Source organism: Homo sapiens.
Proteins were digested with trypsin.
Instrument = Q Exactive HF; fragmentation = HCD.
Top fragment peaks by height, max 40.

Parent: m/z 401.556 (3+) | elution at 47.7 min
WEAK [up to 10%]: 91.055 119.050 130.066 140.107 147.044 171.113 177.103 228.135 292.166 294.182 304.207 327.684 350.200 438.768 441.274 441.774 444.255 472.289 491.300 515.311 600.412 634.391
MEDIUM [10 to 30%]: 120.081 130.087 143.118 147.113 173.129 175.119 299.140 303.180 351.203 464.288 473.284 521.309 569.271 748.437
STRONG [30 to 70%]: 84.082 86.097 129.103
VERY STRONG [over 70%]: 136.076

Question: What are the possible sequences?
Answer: YYKNIGLGFK (prob. 0.99)

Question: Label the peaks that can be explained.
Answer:
136.08: imm Y
129.10: y1-H2O
86.10: imm L/I
84.08: imm K-NH3
351.20: y3
521.31: y5
120.08: imm F
147.11: y1
748.44: y7
143.12: IG-CO internal
299.14: a2
130.09: y1-NH3
464.29: y4
569.27: b4
294.18: y2
171.11: IG internal
634.39: y6
292.17: YK internal
228.14: NI internal
438.77: y8 2+

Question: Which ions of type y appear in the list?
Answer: y1, y2, y3, y4, y5, y6, y7 and y8.

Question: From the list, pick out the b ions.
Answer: b4.